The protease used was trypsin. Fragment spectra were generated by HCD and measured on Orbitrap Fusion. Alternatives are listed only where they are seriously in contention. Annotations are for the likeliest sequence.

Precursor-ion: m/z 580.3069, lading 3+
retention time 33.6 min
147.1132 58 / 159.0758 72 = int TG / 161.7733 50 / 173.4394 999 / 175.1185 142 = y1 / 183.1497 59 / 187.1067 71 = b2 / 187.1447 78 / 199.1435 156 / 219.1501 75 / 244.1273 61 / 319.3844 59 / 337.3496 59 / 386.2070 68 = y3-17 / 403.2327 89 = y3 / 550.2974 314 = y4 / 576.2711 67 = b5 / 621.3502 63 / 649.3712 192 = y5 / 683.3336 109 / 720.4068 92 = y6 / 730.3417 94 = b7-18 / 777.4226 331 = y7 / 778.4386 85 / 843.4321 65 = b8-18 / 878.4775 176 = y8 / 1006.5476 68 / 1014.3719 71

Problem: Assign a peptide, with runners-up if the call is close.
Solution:
- VSEM[+15.9949]LATLTGAVFVER: 0.99

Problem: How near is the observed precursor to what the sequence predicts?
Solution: That is an error of +1.0 ppm, since the calculated m/z is 580.3063.

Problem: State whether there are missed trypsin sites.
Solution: Count: 0.